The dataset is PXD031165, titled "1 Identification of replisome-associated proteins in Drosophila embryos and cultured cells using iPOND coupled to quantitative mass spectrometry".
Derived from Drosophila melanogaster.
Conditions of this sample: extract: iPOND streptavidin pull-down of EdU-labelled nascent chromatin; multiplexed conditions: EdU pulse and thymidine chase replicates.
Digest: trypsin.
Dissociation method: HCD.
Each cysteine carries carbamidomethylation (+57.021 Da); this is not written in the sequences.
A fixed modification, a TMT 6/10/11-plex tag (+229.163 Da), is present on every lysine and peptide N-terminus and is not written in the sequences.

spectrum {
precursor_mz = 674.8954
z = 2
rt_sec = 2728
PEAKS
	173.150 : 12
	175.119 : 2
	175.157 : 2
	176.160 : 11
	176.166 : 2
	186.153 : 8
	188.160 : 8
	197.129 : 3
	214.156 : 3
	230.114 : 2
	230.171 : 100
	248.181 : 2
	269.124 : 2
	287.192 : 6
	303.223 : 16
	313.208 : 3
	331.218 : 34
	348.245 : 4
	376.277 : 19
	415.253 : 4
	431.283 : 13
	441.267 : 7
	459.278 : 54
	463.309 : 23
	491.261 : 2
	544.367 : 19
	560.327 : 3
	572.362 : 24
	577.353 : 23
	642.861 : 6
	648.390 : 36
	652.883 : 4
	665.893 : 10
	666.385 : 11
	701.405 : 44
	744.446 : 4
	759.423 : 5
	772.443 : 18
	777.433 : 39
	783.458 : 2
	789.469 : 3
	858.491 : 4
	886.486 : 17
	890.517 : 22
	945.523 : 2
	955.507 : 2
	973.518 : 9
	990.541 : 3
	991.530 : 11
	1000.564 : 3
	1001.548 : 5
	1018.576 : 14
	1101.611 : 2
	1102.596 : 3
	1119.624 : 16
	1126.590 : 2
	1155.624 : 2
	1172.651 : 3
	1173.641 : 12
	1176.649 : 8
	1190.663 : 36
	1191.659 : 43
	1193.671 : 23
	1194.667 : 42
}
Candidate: TQIEANSK
P(correct): 0.99
Mods: only the fixed ones; Molecular formula: C52[13C]8H103N13[15N]2O19; Calculated mass: 1347.7764 Da; Share of listed intensity explained: 66%; Neutral mass: 1347.776 Da
Peak labels: 376.277 = y1, 463.309 = y2, 577.353 = y3, 648.390 = y4, 777.433 = y5, 890.517 = y6, 1018.576 = y7, 331.218 = b1, 459.278 = b2, 572.362 = b3, 701.405 = b4, 772.443 = b5, 886.486 = b6, 973.518 = b7, 560.327 = y3-17, 759.423 = y5-18, 1000.564 = y7-18, 1001.548 = y7-17, 441.267 = b2-18, 955.507 = b7-18, 303.223 = a1, 431.283 = a2, 544.367 = a3, 744.446 = a5, 858.491 = a6, 945.523 = a7, 665.893 = prec-18^2+, 666.385 = prec-17^2+, 230.171 = cleaved tag